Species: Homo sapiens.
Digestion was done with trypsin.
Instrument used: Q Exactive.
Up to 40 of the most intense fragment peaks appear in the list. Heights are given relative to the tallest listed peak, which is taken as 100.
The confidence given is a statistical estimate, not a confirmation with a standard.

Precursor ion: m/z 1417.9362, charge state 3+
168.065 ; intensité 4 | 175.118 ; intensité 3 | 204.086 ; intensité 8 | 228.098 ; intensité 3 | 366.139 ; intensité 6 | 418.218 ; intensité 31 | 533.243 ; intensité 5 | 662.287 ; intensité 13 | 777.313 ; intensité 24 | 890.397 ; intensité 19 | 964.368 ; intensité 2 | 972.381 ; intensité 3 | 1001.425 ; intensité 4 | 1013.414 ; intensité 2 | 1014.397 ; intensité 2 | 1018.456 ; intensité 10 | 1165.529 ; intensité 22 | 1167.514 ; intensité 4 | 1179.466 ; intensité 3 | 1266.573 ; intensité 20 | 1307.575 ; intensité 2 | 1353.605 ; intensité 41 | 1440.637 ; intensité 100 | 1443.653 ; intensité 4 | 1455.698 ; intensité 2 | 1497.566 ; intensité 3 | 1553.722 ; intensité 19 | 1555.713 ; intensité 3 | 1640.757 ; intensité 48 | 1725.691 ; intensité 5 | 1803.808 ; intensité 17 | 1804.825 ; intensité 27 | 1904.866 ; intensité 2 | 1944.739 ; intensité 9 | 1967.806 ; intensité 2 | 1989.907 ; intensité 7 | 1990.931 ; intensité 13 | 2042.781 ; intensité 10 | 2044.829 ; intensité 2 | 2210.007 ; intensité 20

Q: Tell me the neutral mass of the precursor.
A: The m/z less the proton mass (1.00728), all multiplied by 3, is 4250.787 Da.

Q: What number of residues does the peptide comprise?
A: Residue count: 37.

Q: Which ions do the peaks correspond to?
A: y1 at 175.118, y3 at 418.218, y4 at 533.243, y5 at 662.287, y6 at 777.313, y7 at 890.397, y8-NH3 at 1001.425, y8 at 1018.456, y9 at 1165.529, y10 at 1266.573, y11 at 1353.605, y12 at 1440.637, b13 at 1497.566, y13 at 1553.722, y14 at 1640.757, y15 at 1803.808, y15 isotope at 1804.825, y17 at 1989.907, b18 at 2042.781, y19 at 2210.007

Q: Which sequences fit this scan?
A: GC[Carbamidomethyl]TPC[Carbamidomethyl]FC[Carbamidomethyl]FGHSSVC[Carbamidomethyl]TNAVGYSVYSISSTFQIDEDGWR - 99%

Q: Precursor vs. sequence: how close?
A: The deviation from the calculated m/z of 1417.9362 is 0.0 ppm.

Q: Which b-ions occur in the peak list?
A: b13 and b18.